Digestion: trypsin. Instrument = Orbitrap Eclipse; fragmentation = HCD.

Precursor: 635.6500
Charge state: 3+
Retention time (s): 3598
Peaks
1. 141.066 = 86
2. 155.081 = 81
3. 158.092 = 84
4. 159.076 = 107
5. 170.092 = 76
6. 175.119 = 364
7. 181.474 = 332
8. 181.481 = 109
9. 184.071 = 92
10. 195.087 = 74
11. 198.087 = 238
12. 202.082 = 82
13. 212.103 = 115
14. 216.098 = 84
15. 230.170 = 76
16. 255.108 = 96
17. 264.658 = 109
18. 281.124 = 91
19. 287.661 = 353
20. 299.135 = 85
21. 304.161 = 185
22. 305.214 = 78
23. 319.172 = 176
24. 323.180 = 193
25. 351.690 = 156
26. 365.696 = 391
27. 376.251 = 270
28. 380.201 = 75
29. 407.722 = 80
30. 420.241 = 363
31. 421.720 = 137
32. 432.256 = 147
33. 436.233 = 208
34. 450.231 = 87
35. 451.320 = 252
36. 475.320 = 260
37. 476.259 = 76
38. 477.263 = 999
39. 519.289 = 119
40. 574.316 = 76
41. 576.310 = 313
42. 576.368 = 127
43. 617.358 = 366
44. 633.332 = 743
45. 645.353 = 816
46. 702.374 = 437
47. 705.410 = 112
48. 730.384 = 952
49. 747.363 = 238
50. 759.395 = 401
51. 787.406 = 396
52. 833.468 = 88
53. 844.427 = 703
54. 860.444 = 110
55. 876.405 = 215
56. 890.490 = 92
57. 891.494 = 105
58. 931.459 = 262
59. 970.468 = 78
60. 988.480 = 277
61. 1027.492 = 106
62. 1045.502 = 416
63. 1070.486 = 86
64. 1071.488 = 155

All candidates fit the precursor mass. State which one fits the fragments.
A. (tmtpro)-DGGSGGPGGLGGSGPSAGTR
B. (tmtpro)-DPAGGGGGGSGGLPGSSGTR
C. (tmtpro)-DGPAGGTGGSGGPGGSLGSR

(tmtpro)-DGPAGGTGGSGGPGGSLGSR, candidate C.

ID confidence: 99%
Marked peaks: 175.119 -> y(1); 319.172 -> y(3); 432.256 -> y(4); 519.289 -> y(5); 576.310 -> y(6); 633.332 -> y(7); 730.384 -> y(8); 365.696 -> y(8) 2+; 787.406 -> y(9); 844.427 -> y(10); 931.459 -> y(11); 988.480 -> y(12); 1045.502 -> y(13); 420.241 -> b(1); 477.263 -> b(2); 574.316 -> b(3); 645.353 -> b(4); 702.374 -> b(5); 759.395 -> b(6); 860.444 -> b(7); 158.092 -> y(1)-NH3; 970.468 -> y(12)-H2O; 1027.492 -> y(13)-H2O; 617.358 -> a(4); 141.066 -> int GT-H2O; 155.081 -> int GP; 159.076 -> int GT; 184.071 -> int GGS-H2O; 198.087 -> int GGT-H2O; 202.082 -> int GGS; 212.103 -> int GGP; 216.098 -> int GGT; 299.135 -> int SGGP; 305.214 -> tag ion